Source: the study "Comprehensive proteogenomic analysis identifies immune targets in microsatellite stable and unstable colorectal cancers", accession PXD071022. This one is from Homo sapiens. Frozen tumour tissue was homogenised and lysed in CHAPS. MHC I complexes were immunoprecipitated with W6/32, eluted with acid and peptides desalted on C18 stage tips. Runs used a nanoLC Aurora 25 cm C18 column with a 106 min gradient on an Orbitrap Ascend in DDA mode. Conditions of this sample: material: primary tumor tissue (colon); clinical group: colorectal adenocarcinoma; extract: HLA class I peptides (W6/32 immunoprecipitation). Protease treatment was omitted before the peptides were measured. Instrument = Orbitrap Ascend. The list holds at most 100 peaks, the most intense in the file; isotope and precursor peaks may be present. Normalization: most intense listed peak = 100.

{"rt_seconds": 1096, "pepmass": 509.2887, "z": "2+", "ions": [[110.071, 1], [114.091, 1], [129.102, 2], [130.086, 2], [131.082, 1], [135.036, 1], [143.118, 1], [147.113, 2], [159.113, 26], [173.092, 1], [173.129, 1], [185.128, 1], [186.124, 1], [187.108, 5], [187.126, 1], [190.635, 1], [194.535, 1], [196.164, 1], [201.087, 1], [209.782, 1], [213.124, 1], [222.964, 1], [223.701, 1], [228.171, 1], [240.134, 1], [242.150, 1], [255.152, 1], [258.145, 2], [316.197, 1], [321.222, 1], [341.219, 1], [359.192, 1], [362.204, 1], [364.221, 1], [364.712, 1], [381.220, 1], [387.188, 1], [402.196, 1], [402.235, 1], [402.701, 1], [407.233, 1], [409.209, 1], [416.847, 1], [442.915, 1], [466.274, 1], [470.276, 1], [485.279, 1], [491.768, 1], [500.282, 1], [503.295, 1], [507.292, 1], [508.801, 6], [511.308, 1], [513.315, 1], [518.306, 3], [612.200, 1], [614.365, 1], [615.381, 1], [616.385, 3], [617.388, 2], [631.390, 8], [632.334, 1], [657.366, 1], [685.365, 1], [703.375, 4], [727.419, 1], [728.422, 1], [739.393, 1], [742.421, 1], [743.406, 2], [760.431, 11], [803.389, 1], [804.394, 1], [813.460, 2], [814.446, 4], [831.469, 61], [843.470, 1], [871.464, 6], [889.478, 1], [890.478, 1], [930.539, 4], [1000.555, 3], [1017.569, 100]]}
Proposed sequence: SVAELRSQK (near certain)
PTMs: none | Precursor error: +1.4 ppm | Matched intensity: 86% | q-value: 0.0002 | Protein's organism: Homo sapiens | Observed mass: 1016.563 Da
Fragment assignments:
129.102,y1-H2O
130.086,y1-NH3
147.113,y1
159.113,a2
173.092,int(AE-CO)
187.108,b2
201.087,int(AE)
240.134,b3-H2O
258.145,b3
316.197,y5^2
359.192,a4
362.204,y3
387.188,b4
407.233,y7-H2O^2
470.276,int(AELR)
500.282,prec-H2O^2
518.306,y4
614.365,y5-NH3
631.390,y5
742.421,y6-H2O
743.406,b7
760.431,y6
813.460,y7-H2O
814.446,y7-NH3
831.469,y7
843.470,a8
871.464,b8
930.539,y8
1017.569,prec